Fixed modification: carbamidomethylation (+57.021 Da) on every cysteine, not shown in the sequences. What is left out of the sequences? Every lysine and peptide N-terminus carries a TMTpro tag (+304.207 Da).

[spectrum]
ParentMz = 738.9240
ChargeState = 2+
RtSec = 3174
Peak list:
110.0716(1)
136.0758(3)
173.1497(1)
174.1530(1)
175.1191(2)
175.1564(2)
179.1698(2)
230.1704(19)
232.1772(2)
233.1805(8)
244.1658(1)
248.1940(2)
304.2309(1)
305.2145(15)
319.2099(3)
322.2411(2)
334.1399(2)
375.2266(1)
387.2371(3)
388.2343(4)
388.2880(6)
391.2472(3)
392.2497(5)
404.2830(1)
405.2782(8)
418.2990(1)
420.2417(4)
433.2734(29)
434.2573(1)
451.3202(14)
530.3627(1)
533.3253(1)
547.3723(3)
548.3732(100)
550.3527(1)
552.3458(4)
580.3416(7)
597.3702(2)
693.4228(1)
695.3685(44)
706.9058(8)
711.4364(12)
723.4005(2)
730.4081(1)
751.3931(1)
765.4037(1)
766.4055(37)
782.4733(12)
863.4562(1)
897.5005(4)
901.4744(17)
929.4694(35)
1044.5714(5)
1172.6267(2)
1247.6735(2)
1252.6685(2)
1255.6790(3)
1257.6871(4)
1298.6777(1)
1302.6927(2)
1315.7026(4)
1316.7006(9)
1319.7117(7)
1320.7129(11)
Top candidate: QFDAYPK (high, 99%)
Modifications: only the fixed ones
Elemental formula: C57[13C]14H107N11[15N]4O18
Monoisotopic mass: 1475.8270 Da
Intensity explained: 71%
Cleavages seen: 6 of 6
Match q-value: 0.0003
Organism: Homo sapiens
Precursor neutral mass: 1475.833 Da
Order taken from the database: none
Fragment assignments: 136.0758: Imm-Y, 305.2145: intact tag, 334.1399: FDA internal, 405.2782: a1+, 433.2734: b1+, 451.3202: y1+, 530.3627: y2-H2O+, 548.3732: y2+, 552.3458: a2+, 580.3416: b2+, 693.4228: y3-H2O+, 695.3685: b3+, 711.4364: y3+, 730.4081: precursor-NH3++, 766.4055: b4+, 782.4733: y4+, 897.5005: y5+, 901.4744: a5+, 929.4694: b5+, 1044.5714: y6+

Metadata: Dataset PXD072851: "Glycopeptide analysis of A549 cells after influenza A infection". Sample conditions: organism: Homo sapiens; influenza A virus; strain: A549; material: cells; fraction: F13. The proteins were cleaved with trypsin. Which fragmentation method? HCD.